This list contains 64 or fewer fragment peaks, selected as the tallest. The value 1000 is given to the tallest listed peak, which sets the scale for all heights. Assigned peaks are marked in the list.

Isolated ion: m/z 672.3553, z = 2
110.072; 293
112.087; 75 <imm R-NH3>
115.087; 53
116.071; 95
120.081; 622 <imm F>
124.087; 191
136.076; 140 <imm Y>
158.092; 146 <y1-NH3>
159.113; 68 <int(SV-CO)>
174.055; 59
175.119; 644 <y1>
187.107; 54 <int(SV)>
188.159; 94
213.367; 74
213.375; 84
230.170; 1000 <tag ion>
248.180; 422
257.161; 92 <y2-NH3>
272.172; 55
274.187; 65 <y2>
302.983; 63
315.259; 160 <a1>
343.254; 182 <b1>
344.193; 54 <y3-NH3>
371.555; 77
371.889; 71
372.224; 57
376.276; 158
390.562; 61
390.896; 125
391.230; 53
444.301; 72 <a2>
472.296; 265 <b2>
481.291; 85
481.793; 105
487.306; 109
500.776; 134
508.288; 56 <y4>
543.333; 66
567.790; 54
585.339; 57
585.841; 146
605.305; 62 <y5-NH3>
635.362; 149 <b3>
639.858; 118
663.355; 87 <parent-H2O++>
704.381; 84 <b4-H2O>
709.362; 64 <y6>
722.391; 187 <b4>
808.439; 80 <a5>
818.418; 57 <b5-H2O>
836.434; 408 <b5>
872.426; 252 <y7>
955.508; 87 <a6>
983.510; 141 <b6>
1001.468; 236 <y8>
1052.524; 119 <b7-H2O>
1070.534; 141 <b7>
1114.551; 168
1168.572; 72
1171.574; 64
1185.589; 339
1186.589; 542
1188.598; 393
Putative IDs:
1) (tmt)-LEYSNFSVR: 99%
PTMs: a TMT 6/10/11-plex tag on the N-terminus
Chemical formula: C58[13C]4H95N14[15N]O18
Error: -9.2 ppm
Matched intensity: 56%
Bond coverage: 8 of 8
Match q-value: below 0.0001
Protein: Acylphosphatase-2 (ACYP2, P00818)
Neutral mass: 1342.696 Da
Residues the ladder does not order: none

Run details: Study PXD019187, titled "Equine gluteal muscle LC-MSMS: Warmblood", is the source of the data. Sampled organism(s): Equus caballus. Sample conditions: strain: Warmblood; material: gluteus medius muscle; mixed groups: myofibrillar myopathy and control horses in one TMT10 set; extract: RIPA buffer protein extract, tryptic peptides. The protein sample was treated with trypsin for digestion. Instrument of acquisition: Q Exactive HF.